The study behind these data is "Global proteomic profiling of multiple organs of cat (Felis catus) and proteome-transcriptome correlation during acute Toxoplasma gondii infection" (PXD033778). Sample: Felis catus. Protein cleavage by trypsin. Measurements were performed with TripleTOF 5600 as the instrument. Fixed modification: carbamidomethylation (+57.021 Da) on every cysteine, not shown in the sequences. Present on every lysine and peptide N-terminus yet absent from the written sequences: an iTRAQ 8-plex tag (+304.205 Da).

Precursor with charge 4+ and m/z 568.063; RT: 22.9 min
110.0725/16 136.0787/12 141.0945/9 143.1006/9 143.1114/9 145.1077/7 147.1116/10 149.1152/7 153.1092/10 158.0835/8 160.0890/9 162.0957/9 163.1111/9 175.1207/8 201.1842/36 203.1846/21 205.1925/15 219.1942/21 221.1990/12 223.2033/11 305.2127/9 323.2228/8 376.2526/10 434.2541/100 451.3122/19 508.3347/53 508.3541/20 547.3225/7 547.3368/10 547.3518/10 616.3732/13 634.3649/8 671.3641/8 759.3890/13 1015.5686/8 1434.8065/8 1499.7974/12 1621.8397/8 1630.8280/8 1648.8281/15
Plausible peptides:
* EISNSDGTRPVGMLGK: 99%
Modifications: only the fixed ones | Chemical formula: C82[13C]14H165N27[15N]2O31S | Protein: Pre-mRNA-splicing factor RBM22 (RBM22, A0ABI7YF49) | Protein positions: 124-139 | Organism: Felis catus | Order taken from the database: N4-S5, D6-G12
Matched peaks: 305.2127 -> cleaved tag, 434.2541 -> b1, 451.3122 -> y1, 508.3347 -> y2, 547.3368 -> b2, 634.3649 -> b3, 759.3890 -> b12^2+, 1434.8065 -> y11, 1499.7974 -> b12-H2O, 1630.8280 -> b13-H2O, 1648.8281 -> b13